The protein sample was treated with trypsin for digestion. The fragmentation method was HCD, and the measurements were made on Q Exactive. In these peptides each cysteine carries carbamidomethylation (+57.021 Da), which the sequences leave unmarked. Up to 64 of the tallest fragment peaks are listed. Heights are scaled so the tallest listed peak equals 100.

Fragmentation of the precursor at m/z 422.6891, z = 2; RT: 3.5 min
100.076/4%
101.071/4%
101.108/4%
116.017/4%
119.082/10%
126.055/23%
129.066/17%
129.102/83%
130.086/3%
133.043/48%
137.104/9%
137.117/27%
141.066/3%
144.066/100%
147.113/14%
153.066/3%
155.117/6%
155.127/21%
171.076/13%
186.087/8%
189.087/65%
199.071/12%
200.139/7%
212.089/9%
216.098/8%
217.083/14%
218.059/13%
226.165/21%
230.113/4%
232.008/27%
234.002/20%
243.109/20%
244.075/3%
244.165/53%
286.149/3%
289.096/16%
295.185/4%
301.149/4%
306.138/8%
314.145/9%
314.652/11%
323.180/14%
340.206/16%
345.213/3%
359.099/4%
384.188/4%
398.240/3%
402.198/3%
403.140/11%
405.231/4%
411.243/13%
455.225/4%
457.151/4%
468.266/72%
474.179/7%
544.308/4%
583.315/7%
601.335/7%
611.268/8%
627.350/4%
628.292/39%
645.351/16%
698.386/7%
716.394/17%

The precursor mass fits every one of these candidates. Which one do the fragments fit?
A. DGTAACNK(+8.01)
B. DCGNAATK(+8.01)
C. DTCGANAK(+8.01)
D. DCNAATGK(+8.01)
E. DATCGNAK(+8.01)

The peptide is DTCGANAK(+8.01) (C). For the b and y ions, the match counts are 1 for A, 1 for B, 8 for C, 1 for D and 3 for E.

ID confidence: confident, 99%
Fragment matches: 155.127 (y1+ +K(+8.01)), 226.165 (y2+ +A), 340.206 (y3+ +N), 411.243 (y4+ +A), 468.266 (y5+ +G), 628.292 (y6+ +C), 314.652 (y6++), 217.083 (b2+ +DT), 137.117 (y1-H2O+), 323.180 (y3-NH3+), 611.268 (y6-NH3+), 306.138 (y6-NH3++), 199.071 (b2-H2O+), 359.099 (b3-H2O+), 189.087 (a2+), 243.109 (int(GAN)), 289.096 (int(CGA)), 314.145 (int(GANA)), 403.140 (int(CGAN)), 133.043 (imm. C(cam))